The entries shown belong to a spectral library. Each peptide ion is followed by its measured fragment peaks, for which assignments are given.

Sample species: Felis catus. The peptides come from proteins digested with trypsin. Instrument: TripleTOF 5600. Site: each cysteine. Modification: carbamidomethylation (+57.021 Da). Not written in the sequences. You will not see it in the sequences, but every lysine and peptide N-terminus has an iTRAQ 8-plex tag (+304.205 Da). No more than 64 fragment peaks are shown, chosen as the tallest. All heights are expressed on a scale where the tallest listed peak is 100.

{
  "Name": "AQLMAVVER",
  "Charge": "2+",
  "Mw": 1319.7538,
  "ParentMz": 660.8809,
  "m_z": [136.076,143.107,145.106,147.109,159.092,175.118,201.184,203.185,205.193,219.193,221.193,269.129,305.212,316.170,362.233,376.247,386.205,403.238,447.324,451.304,475.313,504.301,504.321,573.339,574.393,617.392,632.341,632.363,632.388,679.376,689.403,689.425,704.357,704.391,747.374,748.399,748.419,748.451,817.448,817.482,819.481,918.552,945.509,945.536,1016.555,1016.626,1017.515,1017.542,1017.580,1017.607,1098.571,1102.551,1102.590,1102.619,1160.640,1172.610,1172.654,1174.661,1176.646,1176.672,1178.604,1178.640,1178.674,1320.762],
  "rel_int": [4,6,3,3,3,11,12,5,4,7,3,3,4,4,6,13,4,3,3,4,5,5,3,5,4,5,20,16,3,5,2,3,3,7,6,3,3,3,4,5,8,3,8,7,61,3,3,12,11,5,3,6,4,3,4,3,3,3,7,5,3,7,6,100],
  "assignment": ["","","","","","y1","","","","","","","intact tag","","","b1","y3-NH3","y3","","","","b2","","y5","","b3","","","","","","","","","","","b4","","y7","","b5","b6","y8","","","","","","","b7","","","","","","","","","","","","","","prec"]
}
Reliability: 99%

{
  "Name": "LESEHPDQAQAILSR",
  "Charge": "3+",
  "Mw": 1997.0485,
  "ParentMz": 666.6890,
  "m_z": [110.071,139.087,145.103,175.120,185.095,200.102,201.183,213.089,219.195,245.123,341.146,358.209,375.234,412.186,418.294,451.314,488.324,547.336,556.778,559.338,559.358,606.373,611.283,616.347,616.377,634.368,634.387,670.393,687.387,687.420,735.410,735.431,745.381,745.408,758.431,758.455,758.487,763.397,763.422,763.451,868.521,869.457,869.489,872.457,872.479,886.482,886.503,886.529,886.553,900.451,900.468,900.476,984.504,984.542,1001.527,1002.587,1098.583,1098.593,1099.572,1099.621,1099.653,1235.633,1240.593,1439.700],
  "rel_int": [54,5,6,10,5,6,8,9,5,5,16,5,14,8,34,5,11,31,5,6,17,5,9,6,8,19,9,6,8,18,19,14,6,10,13,27,7,55,34,9,7,9,11,5,14,7,29,24,6,8,7,21,6,6,30,6,5,100,15,12,6,6,5,6],
  "assignment": ["H immonium","","","y1","","internal QA","","","","y2-NH3","internal PDQ","y3-NH3","y3","","b1","","y4","b2","b7++","","y5","a3","","","","b3","","y6-NH3","","y6","","","","b4-H2O","","y7","","","b4","","","","y8-NH3","","a5","","y8","","","","","b5","y9-NH3","","y9","","","y10","","","","y11","b8","b10"]
}
Reliability: 99%